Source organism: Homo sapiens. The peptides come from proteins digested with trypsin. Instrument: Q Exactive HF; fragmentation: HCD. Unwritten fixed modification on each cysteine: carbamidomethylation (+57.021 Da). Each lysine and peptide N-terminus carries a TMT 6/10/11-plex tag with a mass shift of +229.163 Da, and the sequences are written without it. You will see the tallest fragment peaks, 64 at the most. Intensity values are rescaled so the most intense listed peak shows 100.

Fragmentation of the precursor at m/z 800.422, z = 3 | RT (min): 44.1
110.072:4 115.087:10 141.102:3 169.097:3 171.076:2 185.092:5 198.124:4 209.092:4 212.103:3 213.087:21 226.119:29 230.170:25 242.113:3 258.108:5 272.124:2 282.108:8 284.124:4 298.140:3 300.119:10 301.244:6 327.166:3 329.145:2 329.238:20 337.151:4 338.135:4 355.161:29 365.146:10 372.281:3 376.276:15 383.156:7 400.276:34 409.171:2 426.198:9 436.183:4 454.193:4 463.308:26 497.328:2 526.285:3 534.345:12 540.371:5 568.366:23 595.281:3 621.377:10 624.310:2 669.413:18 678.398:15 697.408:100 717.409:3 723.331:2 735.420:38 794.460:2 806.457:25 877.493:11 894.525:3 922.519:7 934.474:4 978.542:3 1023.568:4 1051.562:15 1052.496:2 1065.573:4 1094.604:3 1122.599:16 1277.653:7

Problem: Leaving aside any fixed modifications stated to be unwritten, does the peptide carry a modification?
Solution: None.

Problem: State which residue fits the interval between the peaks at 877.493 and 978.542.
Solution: The step is 101.049; threonine (T) has residue mass 101.048 and matches it.

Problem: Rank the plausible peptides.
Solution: VAPAEPQEAPDSTAAGGSASK [0.99]

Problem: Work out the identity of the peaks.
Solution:
141.102 → int AP-CO
169.097 → int AP
185.092 → int PD-CO
198.124 → int PQ-CO
213.087 → int PD
226.119 → int PQ
230.170 → intact tag
258.108 → int QE
282.108 → int PDS-H2O
284.124 → int APD
298.140 → int PAE
300.119 → int PDS
301.244 → a1
329.145 → int QEA
329.238 → b1
337.151 → int EPQ-H2O
355.161 → int EPQ
372.281 → a2
376.276 → y1
400.276 → b2
426.198 → int AEPQ
463.308 → y2
497.328 → b3
534.345 → y3
540.371 → a4
568.366 → b4
621.377 → y4
669.413 → a5
678.398 → y5
697.408 → b5
717.409 → y6-H2O
735.420 → y6
794.460 → b6
806.457 → y7
877.493 → y8
894.525 → a7
922.519 → b7
978.542 → y9
1023.568 → a8
1051.562 → b8
1065.573 → y10
1094.604 → a9
1122.599 → b9
1277.653 → y12

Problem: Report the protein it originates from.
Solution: Triokinase/FMN cyclase (TKFC, Q3LXA3), residues 352 to 372.

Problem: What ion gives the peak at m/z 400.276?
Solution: mz=400.276; ion=b2; description=the first 2 residues (VA), charge 1+

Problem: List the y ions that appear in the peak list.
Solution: y1, y2, y3, y4, y5, y6, y7, y8, y9, y10 and y12.